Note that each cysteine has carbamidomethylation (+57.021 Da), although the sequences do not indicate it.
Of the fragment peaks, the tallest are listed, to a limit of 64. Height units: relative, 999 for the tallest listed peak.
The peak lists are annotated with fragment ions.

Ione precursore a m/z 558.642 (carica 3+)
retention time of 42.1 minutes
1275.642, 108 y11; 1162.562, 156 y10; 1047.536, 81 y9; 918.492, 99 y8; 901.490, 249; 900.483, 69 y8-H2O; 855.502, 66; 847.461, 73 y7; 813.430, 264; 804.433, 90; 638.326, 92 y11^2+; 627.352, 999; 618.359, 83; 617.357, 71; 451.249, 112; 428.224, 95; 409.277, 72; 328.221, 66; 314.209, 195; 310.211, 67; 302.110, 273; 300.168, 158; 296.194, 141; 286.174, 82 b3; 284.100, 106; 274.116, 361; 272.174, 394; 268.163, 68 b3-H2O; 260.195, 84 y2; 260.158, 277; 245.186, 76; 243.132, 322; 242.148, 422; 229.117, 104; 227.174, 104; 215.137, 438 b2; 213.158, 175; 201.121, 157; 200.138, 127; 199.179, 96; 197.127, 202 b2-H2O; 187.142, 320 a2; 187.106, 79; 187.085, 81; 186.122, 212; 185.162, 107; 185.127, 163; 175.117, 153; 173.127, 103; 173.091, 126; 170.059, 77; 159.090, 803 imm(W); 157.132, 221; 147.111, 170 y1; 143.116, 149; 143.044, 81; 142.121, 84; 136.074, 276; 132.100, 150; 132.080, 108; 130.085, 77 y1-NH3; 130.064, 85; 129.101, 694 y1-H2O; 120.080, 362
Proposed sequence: ITAILDEATDKWGIK [very strong]
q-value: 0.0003 | Order taken from the database: I1-T2, T9-G13

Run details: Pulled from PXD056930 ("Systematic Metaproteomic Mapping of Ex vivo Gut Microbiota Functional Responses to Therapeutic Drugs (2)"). The study tests how 312 therapeutic compounds affect the metaproteomes of six ex vivo cultured human gut microbiota, looking at functional redundancy and antimicrobial resistance proteins. This deposit holds two label-free runs from the drug-screen plates. Sample conditions: organism: human gut metagenome; material: feces (ex vivo cultured gut microbiota). Protease used: trypsin. Instrument: Orbitrap Exploris 480, HCD.